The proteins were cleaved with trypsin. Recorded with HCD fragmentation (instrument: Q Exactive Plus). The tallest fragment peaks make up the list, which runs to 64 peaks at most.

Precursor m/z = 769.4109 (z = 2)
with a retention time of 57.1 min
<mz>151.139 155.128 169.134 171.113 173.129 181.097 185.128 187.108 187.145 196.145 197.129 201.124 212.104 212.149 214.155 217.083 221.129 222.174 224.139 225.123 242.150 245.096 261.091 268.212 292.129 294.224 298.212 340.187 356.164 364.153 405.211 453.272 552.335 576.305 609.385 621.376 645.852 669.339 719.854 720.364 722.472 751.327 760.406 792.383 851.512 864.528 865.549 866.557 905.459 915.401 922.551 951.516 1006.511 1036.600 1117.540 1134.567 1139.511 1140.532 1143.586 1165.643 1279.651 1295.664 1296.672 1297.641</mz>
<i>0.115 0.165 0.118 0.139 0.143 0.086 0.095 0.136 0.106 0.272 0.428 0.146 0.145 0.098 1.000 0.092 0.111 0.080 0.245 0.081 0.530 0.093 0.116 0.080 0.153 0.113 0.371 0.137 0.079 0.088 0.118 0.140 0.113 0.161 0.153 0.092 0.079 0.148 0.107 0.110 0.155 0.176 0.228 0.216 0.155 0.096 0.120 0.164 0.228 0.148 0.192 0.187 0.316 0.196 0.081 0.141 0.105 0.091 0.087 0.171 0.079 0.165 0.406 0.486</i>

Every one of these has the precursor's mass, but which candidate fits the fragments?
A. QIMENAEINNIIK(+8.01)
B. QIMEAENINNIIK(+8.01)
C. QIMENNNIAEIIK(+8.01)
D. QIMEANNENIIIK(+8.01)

Candidate A. How many b and y ions does each candidate match? 10 for A, 8 for B, 7 for C and 7 for D.

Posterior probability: 0.99
Peaks accounted for: 155.128 = y1, 268.212 = y2, 609.385 = y5, 722.472 = y6, 851.512 = y7, 922.551 = y8, 1036.600 = y9, 1165.643 = y10, 1296.672 = y11, 242.150 = b2, 453.272 = y8-NH3++, 1279.651 = y11-NH3, 224.139 = b2-H2O, 225.123 = b2-NH3, 356.164 = b3-NH3, 1139.511 = b10-H2O, 214.155 = a2, 760.406 = p-H2O++